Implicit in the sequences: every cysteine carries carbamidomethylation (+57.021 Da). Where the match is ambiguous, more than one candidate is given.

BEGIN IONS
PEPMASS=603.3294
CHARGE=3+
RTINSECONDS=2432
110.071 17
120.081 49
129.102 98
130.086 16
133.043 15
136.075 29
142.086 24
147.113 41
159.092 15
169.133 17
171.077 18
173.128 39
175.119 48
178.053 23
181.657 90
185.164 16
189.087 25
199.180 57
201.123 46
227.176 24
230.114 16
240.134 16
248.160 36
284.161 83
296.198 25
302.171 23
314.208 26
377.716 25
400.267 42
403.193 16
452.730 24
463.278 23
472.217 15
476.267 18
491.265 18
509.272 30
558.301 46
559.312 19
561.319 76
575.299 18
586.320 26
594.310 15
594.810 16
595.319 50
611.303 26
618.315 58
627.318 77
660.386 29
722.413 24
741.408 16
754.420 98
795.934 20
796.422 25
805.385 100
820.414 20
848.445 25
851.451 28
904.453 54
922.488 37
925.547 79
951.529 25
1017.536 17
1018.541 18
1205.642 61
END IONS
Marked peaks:
- 175.119: y1+
- 199.180: a2+
- 227.176: b2+
- 284.161: internal PVS
- 296.198: b3-H2O+
- 314.208: b3+
- 377.716: y7++
- 558.301: y5+
- 618.315: y12-H2O++
- 627.318: y12++
- 754.420: y7+
Assignment: LLSLQPPGM(ox)TPVSQAPR
Reliability: 90%
Monoisotopic mass: 1806.9662 Da
Mass error: +0.1 ppm
Share of listed intensity explained: 25%
Backbone bonds with an ion: 6 of 16
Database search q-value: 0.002
Protein match: Coronin-7 (Coro7, Q9D2V7)
Protein positions: 851-867
Organism: Mus musculus
Measured neutral mass: 1806.966 Da
Likely co-fragmented peptide: STLVGHDTFTK [z=2] - y1+ 147.113, b2+ 189.087, y2+ 248.160, b3+ 302.171, b6+ 595.319, y5+ 611.303, y7+ 805.385, y8+ 904.453, y9+ 1017.536

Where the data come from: Organism(s): Mus musculus. The proteins were cleaved with trypsin. Instrument and fragmentation method: Orbitrap Eclipse, HCD.